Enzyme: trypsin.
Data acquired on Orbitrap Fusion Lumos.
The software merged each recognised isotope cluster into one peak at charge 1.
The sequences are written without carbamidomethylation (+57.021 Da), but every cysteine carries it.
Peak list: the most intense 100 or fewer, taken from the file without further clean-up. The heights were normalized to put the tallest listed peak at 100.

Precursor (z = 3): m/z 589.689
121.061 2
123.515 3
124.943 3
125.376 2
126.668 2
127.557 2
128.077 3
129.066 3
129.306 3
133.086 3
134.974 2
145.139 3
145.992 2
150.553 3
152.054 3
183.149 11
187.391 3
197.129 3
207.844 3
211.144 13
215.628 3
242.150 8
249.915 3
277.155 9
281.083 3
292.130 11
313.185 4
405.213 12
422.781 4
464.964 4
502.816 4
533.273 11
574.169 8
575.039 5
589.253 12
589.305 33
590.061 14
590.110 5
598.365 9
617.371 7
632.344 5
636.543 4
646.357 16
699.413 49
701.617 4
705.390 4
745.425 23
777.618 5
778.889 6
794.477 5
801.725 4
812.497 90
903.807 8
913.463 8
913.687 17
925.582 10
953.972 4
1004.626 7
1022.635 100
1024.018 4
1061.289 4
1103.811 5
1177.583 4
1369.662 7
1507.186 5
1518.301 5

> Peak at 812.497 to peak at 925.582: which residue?
Gap of 113.085 observed, consistent with residue mass 113.084 for leucine or isoleucine (L/I).

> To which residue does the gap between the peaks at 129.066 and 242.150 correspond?
The interval measures 113.084 and matches leucine or isoleucine (L/I), residue mass 113.084.

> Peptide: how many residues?
16 residues long.

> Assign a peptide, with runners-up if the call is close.
GALQYLVPILTQTLTK[Label:13C(6)15N(2)]
Confidence: 0.98

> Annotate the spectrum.
598.365 = y5, 699.413 = y6, 812.497 = y7, 925.582 = y8, 1022.635 = y9, 129.066 = b2, 242.150 = b3, 533.273 = b5, 646.357 = b6, 745.425 = b7, 1004.626 = y9-H2O, 502.816 = y9-H2O 2+, 183.149 = internal PI-CO, 197.129 = internal VP, 211.144 = internal PI, 277.155 = internal YL, 292.130 = internal QY, 313.185 = internal ALQ, 405.213 = internal LQY

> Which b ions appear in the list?
b2, b3, b5, b6 and b7.

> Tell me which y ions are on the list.
y5, y6, y7, y8 and y9.

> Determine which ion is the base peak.
m/z 1022.635 is identified as y9, representing the last 9 residues (PILTQTLTK), charge 1+.